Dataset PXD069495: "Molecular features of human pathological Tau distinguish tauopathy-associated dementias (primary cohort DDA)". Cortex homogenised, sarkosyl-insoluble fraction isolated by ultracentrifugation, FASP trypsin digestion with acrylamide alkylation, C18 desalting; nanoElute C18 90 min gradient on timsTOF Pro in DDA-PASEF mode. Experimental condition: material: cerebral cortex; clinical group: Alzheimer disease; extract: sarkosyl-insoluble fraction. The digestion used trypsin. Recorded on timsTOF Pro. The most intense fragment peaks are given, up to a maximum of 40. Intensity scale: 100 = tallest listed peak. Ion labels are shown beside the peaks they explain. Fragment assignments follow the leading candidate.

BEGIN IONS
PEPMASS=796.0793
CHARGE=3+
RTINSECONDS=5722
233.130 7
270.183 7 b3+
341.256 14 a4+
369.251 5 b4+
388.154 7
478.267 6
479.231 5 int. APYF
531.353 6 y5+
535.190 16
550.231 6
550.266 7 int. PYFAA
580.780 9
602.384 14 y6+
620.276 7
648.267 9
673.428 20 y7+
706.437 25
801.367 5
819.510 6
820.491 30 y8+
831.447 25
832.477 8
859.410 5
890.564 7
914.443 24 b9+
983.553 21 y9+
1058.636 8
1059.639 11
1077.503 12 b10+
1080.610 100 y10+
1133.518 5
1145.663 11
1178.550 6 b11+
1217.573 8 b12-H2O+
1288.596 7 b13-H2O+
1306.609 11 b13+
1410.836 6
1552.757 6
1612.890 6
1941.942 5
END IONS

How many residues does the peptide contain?
23 residues in total.

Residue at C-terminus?
K = lysine.

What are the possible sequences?
  IGVVGGC(pam)QEYTGAPYFAAISALK (prob. 0.99)

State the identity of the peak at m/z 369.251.
m/z 369.251 corresponds to b4+, i.e. the first 4 residues (IGVV), charge 1+.

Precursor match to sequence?
The error is +5.1 ppm, given a calculated m/z of 796.0752.

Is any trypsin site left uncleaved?
No missed sites.